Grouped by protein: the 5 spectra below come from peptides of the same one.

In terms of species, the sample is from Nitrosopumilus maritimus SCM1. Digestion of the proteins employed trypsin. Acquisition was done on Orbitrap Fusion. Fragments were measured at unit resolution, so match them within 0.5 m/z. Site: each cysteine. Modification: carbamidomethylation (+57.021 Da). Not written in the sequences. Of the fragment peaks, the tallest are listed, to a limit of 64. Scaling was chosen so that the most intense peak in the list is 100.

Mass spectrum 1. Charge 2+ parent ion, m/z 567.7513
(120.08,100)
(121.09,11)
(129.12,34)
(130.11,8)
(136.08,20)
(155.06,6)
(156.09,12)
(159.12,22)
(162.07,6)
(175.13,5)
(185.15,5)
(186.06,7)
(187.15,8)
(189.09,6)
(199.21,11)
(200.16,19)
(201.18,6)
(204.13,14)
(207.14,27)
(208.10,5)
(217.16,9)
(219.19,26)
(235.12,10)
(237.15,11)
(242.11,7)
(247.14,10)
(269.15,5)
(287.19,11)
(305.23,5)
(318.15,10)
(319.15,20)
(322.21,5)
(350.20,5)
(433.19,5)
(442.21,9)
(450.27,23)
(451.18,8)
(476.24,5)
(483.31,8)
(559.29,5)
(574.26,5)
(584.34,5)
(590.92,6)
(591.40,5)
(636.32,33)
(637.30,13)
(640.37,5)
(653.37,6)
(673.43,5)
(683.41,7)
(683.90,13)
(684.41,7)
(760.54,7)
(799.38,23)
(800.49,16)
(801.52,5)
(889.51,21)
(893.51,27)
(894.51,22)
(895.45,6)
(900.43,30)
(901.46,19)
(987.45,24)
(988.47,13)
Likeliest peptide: FSTYWMDGK 99%
Ion assignments: {"204.13": "y2", "319.15": "y3", "450.27": "y4", "636.32": "y5", "799.38": "y6", "900.43": "y7", "987.45": "y8", "235.12": "b2", "129.12": "y1-H2O", "186.06": "y2-H2O", "187.15": "y2-NH3", "433.19": "y4-NH3", "217.16": "b2-H2O", "318.15": "b3-H2O", "207.14": "a2", "136.08": "imm Y", "159.12": "imm W", "451.18": "y4 13C", "637.30": "y5 13C", "901.46": "y7 13C"}

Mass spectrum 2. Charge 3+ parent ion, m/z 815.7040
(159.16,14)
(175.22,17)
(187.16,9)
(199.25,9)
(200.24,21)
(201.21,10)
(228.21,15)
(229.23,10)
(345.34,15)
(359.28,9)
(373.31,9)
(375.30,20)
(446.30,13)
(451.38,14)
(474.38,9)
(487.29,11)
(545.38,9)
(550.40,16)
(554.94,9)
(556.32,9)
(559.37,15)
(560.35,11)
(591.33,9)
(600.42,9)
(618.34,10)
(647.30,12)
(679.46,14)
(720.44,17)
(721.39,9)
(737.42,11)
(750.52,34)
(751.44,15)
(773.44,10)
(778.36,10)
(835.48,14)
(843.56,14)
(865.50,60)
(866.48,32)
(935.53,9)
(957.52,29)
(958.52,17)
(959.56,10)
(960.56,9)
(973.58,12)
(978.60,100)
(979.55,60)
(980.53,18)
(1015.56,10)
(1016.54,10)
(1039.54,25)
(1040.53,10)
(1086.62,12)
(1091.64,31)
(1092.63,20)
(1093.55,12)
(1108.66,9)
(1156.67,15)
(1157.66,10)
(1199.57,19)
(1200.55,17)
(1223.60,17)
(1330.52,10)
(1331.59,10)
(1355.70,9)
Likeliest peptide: FTQSICPDCNMILDAEVFER 99%
Ion assignments: {"175.22": "y1", "451.38": "y3", "550.40": "y4", "679.46": "y5", "750.52": "y6", "865.50": "y7", "978.60": "y8", "1091.64": "y9", "737.42": "b6", "1223.60": "b10", "359.28": "b3-H2O", "446.30": "b4-H2O", "559.37": "b5-H2O", "720.44": "b6-NH3", "721.39": "b6-NH3 13C", "751.44": "y6 13C", "866.48": "y7 13C", "979.55": "y8 13C", "1092.63": "y9 13C"}

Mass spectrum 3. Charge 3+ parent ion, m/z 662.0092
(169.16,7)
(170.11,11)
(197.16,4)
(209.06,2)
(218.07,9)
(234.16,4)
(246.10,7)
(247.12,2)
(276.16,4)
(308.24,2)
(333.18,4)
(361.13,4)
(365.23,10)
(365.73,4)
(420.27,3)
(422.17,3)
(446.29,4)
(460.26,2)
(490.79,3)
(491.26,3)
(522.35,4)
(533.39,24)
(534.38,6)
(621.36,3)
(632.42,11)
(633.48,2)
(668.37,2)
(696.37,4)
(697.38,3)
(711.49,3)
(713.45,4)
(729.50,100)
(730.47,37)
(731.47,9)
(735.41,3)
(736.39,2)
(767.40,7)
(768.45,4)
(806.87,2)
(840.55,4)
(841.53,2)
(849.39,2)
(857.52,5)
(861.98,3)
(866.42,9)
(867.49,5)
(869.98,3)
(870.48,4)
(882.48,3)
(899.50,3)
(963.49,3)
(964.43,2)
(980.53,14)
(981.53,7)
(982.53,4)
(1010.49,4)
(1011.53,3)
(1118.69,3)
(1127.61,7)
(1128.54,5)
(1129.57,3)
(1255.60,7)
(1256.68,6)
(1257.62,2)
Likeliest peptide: NMDVVHAVNFQPVSLTGR 99%
Ion assignments: {"446.29": "y4", "533.39": "y5", "632.42": "y6", "729.50": "y7", "365.23": "y7²⁺", "857.52": "y8", "1118.69": "y10", "713.45": "y13²⁺", "869.98": "y16²⁺", "246.10": "b2", "361.13": "b3", "460.26": "b4", "696.37": "b6", "767.40": "b7", "866.42": "b8", "980.53": "b9", "490.79": "b9²⁺", "1127.61": "b10", "1255.60": "b11", "711.49": "y7-H2O", "840.55": "y8-NH3", "849.39": "b8-NH3", "963.49": "b9-NH3", "218.07": "a2", "534.38": "y5 13C", "633.48": "y6 13C", "730.47": "y7 13C", "768.45": "b7 13C", "841.53": "y8-NH3 13C", "867.49": "b8 13C", "964.43": "b9-NH3 13C", "981.53": "b9 13C", "1128.54": "b10 13C", "1256.68": "b11 13C"}

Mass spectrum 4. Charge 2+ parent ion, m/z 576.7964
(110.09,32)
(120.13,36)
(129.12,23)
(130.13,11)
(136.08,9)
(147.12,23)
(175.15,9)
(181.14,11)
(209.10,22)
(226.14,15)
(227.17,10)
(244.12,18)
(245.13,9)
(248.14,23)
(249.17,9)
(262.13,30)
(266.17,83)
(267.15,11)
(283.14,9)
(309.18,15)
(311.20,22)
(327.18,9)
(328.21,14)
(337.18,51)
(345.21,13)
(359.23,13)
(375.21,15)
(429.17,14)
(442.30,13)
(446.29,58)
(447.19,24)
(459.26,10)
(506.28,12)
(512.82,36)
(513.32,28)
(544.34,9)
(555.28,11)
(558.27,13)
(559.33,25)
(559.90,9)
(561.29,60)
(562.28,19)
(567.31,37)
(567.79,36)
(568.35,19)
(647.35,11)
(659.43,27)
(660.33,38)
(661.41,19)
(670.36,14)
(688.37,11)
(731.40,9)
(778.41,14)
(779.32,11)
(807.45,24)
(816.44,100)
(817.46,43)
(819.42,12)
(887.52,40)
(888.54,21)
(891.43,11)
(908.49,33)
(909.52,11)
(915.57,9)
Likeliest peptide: GAHAPNVMIDK 99%
Ion assignments: {"147.12": "y1", "262.13": "y2", "375.21": "y3", "506.28": "y4", "816.44": "y7", "887.52": "y8", "512.82": "y9²⁺", "129.12": "b2", "266.17": "b3", "337.18": "b4", "647.35": "b7", "778.41": "b8", "891.43": "b9", "446.29": "b9²⁺", "244.12": "y2-H2O", "248.14": "b3-H2O", "309.18": "a4", "567.31": "parent-H2O²⁺", "110.09": "imm H", "817.46": "y7 13C", "888.54": "y8 13C"}

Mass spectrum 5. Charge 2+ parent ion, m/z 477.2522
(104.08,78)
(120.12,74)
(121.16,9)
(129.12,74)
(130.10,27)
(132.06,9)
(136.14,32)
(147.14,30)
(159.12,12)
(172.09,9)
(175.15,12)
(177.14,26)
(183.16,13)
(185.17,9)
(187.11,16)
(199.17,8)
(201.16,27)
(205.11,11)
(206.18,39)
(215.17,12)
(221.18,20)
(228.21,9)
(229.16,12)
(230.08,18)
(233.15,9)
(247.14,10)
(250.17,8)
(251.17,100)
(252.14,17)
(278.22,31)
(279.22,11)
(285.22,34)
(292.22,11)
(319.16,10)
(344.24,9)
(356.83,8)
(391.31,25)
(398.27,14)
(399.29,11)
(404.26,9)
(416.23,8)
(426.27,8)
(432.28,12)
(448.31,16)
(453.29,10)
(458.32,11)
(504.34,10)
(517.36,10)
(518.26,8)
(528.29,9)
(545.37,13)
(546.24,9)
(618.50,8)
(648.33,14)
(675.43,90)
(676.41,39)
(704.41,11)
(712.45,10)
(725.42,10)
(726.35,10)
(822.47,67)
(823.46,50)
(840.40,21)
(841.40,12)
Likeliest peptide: MFGNILMK 99%
Ion assignments: {"147.14": "y1", "278.22": "y2", "391.31": "y3", "504.34": "y4", "618.50": "y5", "675.43": "y6", "822.47": "y7", "129.12": "y1-H2O", "432.28": "b4-H2O", "545.37": "b5-H2O", "251.17": "a2", "120.12": "imm F"}

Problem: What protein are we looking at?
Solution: Radical SAM domain protein (Nmar_0115, A9A154).

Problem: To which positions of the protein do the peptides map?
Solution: FTQSICPDCNMILDAEVFER (27-46), FSTYWMDGK (76-84), GAHAPNVMIDK (85-95), NMDVVHAVNFQPVSLTGR (282-299), MFGNILMK (435-442).

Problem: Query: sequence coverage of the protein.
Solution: Out of 559 residues, 66; that is 12%.